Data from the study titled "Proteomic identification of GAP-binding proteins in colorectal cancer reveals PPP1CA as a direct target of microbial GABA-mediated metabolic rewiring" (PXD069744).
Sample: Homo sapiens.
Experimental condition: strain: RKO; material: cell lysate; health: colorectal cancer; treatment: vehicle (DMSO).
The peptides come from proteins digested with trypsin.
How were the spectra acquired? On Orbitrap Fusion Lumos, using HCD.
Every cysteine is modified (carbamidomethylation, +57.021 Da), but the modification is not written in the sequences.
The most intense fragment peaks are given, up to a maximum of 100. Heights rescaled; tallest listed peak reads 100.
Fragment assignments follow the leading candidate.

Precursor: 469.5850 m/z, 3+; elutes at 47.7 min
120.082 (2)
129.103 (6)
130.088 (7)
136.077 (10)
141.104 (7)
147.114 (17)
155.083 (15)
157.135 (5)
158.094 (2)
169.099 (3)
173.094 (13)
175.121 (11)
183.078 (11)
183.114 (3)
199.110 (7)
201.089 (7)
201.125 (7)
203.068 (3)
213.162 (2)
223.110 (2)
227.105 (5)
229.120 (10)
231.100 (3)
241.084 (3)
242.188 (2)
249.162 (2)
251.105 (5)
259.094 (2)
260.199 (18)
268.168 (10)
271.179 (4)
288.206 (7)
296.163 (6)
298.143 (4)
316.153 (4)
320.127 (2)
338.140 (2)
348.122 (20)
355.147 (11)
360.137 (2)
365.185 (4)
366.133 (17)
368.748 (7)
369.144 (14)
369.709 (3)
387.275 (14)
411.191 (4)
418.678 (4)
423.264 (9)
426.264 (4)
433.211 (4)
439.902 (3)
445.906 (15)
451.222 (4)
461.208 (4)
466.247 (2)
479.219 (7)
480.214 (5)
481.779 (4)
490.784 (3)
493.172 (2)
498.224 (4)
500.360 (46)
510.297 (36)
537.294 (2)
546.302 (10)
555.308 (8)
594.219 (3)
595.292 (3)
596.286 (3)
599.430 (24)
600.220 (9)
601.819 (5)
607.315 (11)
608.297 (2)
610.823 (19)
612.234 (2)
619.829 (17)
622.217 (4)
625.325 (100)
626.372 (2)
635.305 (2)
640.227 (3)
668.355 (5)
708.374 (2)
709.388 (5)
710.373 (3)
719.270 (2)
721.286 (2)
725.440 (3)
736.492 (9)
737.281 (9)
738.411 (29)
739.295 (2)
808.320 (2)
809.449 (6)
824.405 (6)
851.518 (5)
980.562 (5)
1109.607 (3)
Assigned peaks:
175.121: y1
288.206: y2
387.275: y3
500.360: y4
599.430: y5
736.492: y6
368.748: y6²⁺
851.518: y7
426.264: y7²⁺
980.562: y8
490.784: y8²⁺
1109.607: y9
555.308: y9²⁺
619.829: y10²⁺
668.355: y11²⁺
445.906: y11³⁺
169.099: b2
298.143: b3
808.320: b7
158.094: y1-NH3
271.179: y2-NH3
481.779: y8-H2O²⁺
546.302: y9-H2O²⁺
610.823: y10-H2O²⁺
141.104: a2
600.220: internal PEEED
737.281: internal PEEEDH
Possible identities:
#1 APEEEDHVLVLR, probability 0.99
Modifications: none | Formula: C61H99N17O21 | Theoretical neutral mass: 1405.7201 Da | Error: +9.2 ppm | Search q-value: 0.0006 | Specificity: one end was not made by the enzyme | Order not shown by the fragments: none